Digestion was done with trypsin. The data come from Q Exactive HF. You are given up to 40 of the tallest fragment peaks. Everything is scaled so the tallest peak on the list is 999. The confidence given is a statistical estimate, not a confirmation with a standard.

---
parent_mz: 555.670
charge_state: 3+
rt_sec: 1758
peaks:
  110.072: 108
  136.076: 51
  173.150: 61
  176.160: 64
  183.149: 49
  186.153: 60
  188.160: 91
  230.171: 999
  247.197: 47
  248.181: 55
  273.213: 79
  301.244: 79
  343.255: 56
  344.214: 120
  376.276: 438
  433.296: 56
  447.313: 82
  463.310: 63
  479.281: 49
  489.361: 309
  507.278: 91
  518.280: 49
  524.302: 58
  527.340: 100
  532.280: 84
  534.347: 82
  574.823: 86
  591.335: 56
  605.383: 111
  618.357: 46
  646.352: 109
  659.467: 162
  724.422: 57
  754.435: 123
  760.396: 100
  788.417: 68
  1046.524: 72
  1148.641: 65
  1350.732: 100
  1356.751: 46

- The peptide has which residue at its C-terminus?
  K (lysine).

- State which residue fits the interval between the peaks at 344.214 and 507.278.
  That is a gap of 163.064, so it matches tyrosine (Y) (residue mass 163.063).

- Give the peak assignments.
  - 376.276: y1
- 489.361: y2
- 659.467: y4
- 344.214: b1
- 507.278: b2
- 532.280: b7++
- 646.352: b3-NH3
- 760.396: b4-NH3
- 1046.524: b7-NH3
- 479.281: a2
- 136.076: immonium Y
- 230.171: intact tag

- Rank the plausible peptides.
  [TMT6plex]-NYRNTQGILK[TMT6plex] (firm)

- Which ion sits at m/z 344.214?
  The ion b1 gives the peak at m/z 344.214; it corresponds to the first residue (N), charge 1+.

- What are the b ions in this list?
  b1, b2 and b7.

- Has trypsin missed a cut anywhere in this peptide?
  Missed after R3; count 1.